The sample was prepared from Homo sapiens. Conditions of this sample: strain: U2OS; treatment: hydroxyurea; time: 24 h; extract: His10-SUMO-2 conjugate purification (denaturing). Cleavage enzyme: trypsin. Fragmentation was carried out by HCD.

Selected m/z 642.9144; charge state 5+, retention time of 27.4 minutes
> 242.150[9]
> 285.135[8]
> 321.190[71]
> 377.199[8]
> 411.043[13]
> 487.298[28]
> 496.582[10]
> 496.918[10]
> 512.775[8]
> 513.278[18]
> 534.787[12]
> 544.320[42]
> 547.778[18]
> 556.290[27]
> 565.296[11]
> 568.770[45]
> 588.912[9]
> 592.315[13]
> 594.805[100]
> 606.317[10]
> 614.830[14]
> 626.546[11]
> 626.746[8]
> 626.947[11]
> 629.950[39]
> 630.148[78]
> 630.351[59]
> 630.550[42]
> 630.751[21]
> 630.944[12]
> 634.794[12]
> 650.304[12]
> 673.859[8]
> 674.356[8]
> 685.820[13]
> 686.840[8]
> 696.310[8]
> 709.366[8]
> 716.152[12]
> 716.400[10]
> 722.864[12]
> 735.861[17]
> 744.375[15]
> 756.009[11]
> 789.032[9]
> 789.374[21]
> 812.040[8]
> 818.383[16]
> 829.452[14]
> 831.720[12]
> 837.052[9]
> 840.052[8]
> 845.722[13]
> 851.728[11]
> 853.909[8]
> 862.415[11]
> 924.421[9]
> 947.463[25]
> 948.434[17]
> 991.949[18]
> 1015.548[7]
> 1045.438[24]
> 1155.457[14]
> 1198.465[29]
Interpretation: (carb)-RRRATSPSSSVSGDFDDGHHSVSTPGPSRK
Estimated probability: 90%
Precursor error: +1.4 ppm | Cleavages seen: 9 of 29 | Protein: Protein polybromo-1 (PBRM1, Q86U86) | Location: 5-34 | Protein's organism: Homo sapiens | Observed mass: 3209.536 Da
Ion assignments:
| m/z | ion |
|---|---|
| 487.298 | y4 |
| 544.320 | y5 |
| 321.190 | y6(2+) |
| 829.452 | y8 |
| 1015.548 | y10 |
| 862.415 | y16(2+) |
| 948.434 | y18(2+) |
| 991.949 | y19(2+) |
| 565.296 | b10(2+) |
| 377.199 | b10(3+) |
| 614.830 | b11(2+) |
| 744.375 | b14(2+) |
| 496.582 | b14(3+) |
| 512.775 | b9-H2O(2+) |
| 556.290 | b10-H2O(2+) |
| 606.317 | b11-NH3(2+) |
| 735.861 | b14-NH3(2+) |
| 924.421 | b17-NH3(2+) |
| 496.918 | b14(3+) iso1 |